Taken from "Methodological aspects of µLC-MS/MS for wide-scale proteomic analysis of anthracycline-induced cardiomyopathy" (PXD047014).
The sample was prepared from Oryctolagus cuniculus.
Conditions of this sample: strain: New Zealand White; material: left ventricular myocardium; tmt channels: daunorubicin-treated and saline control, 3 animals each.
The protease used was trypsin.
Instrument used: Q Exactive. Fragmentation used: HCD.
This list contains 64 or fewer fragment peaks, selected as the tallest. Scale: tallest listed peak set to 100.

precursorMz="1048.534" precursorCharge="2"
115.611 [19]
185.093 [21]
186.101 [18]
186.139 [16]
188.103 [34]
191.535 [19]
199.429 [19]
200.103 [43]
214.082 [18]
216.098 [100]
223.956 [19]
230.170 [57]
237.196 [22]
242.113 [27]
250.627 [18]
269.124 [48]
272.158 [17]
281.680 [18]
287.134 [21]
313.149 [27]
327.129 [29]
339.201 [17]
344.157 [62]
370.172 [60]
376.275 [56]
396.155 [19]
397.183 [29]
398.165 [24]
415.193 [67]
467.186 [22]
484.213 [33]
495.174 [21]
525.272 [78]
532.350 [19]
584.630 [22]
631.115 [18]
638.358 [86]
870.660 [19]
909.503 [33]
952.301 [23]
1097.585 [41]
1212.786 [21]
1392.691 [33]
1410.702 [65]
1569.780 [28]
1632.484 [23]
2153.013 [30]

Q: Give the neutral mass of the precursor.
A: 2095.053 Da, found by subtracting 1.00728 from the m/z and multiplying the difference by 2.

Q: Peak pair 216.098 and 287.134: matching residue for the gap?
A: The gap amounts to 71.036; the matching residue is alanine (A) at residue mass 71.037.

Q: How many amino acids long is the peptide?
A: 19 amino acid residues.

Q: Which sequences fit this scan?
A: NTAGAISAPSESTGTIIC[+45.9877]K[+229.1629] (0.99)

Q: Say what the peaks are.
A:
PS internal 185.093
a2+ 188.103
AGA internal 200.103
b2+ 216.098
tag ion 230.170
b3-H2O+ 269.124
AIS internal 272.158
b3+ 287.134
b4-NH3+ 327.129
b4+ 344.157
y1+ 376.275
b5-H2O+ 397.183
b5-NH3+ 398.165
b5+ 415.193
y2+ 525.272
y3+ 638.358
y6+ 909.503
y8+ 1097.585
y11-H2O+ 1392.691
y11+ 1410.702

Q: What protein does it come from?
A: Titin (Q28733), residues 2284 to 2302 (not unique: other genes encoding it, 1).

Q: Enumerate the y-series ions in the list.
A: y1, y2, y3, y6, y8 and y11.

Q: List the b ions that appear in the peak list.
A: b2, b3, b4 and b5.

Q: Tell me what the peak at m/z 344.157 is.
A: The ion b4+ gives the peak at m/z 344.157; it corresponds to the first 4 residues (NTAG), charge 1+.